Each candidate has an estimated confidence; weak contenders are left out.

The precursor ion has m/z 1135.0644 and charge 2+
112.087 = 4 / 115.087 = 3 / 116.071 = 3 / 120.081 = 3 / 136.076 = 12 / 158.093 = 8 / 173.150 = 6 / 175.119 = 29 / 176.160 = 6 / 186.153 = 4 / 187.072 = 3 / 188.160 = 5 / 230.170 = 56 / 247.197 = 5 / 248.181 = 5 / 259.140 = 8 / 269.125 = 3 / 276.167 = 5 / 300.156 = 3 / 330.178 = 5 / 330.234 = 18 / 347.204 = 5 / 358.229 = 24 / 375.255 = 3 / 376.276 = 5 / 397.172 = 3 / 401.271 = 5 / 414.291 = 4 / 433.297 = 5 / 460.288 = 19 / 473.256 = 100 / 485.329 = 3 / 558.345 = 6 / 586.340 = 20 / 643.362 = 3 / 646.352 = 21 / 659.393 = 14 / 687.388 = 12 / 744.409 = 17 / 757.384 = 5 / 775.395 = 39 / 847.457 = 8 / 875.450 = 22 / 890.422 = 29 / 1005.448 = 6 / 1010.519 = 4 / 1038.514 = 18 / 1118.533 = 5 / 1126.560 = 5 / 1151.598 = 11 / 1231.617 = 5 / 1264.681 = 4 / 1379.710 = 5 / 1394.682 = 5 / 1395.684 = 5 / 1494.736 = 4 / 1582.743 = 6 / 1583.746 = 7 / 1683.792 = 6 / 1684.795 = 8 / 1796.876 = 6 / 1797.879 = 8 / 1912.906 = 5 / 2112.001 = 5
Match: [TMT6plex]-QDITGMYLLDDEGELATR - almost certain
Modified residues: a TMT 6/10/11-plex tag on the N-terminus | Calculated monoisotopic mass: 2268.1147 Da | Precursor mass error: -0.2 ppm | Protein match: Photosystem II reaction center Psb28 protein (psb28, Q31ML0) | Location: 48-65
Peak identities: 175.119 is y1 +R, 276.167 is y2 +T, 347.204 is y3 +A, 460.288 is y4 +L, 646.352 is y6 +GE, 775.395 is y7 +E, 890.422 is y8 +D, 1005.448 is y9 +D, 1118.533 is y10 +L, 1231.617 is y11 +L, 1394.682 is y12 +Y, 1582.743 is y14 +GM, 1683.792 is y15 +T, 1796.876 is y16 +I, 358.229 is b1 +[TMT6plex]-Q, 473.256 is b2 +D, 586.340 is b3 +I, 687.388 is b4 +T, 744.409 is b5 +G, 875.450 is b6 +M, 1038.514 is b7 +Y, 1151.598 is b8 +L, 1264.681 is b9 +L, 1379.710 is b10 +D, 1494.736 is b11 +D, 158.093 is y1-NH3, 259.140 is y2-NH3, 330.178 is y3-NH3, 757.384 is y7-H2O, 330.234 is a1, 558.345 is a3, 659.393 is a4, 847.457 is a6, 1010.519 is a7, 1126.560 is prec-NH3++, 187.072 is int(EG), 300.156 is int(GEL), 112.087 is immonium R-NH3, 136.076 is immonium Y, 230.170 is tag ion, 1395.684 is y12 isotope, 1583.746 is y14 isotope, 1684.795 is y15 isotope, 1797.879 is y16 isotope

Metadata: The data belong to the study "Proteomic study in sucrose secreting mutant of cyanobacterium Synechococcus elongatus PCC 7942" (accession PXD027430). Taxonomy: Synechococcus elongatus PCC 7942 = FACHB-805. Conditions of this sample: strain: PCC 7942. Digestion protease: trypsin. The mass spectrometer used for acquisition was Q Exactive HF.